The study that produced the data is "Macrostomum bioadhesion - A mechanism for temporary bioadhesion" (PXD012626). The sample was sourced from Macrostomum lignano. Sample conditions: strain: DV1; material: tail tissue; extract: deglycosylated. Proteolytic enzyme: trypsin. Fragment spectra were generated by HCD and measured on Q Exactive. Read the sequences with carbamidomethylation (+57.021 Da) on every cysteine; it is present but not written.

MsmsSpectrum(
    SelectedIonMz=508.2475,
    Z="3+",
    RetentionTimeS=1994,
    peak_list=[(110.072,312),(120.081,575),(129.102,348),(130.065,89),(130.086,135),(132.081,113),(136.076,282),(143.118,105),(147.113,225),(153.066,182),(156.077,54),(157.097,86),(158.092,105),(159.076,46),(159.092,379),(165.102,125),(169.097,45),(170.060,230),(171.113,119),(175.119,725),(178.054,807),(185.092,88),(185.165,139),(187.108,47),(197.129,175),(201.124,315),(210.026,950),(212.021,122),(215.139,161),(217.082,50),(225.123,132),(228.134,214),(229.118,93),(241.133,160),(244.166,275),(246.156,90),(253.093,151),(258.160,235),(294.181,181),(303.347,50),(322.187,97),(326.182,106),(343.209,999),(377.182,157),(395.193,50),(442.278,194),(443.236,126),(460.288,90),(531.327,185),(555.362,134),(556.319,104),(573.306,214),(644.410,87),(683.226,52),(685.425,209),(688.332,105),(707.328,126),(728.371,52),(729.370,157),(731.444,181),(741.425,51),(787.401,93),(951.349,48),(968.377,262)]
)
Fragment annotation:
175.119	y1 +R
246.156	y2 +A
343.209	y3 +P
442.278	y4 +V
555.362	y5 +L
741.425	y7 +AD
968.377	b8
158.092	y1-NH3
326.182	y3-NH3
258.160	a2
110.072	Imm-H
159.092	Imm-W
Proposed peptide: WVDHDEADLVPAR
Reliability: very high
Formula: C67H99N19O22
Error: -0.4 ppm
Stretches of unproven order: W1-E6, A7-D8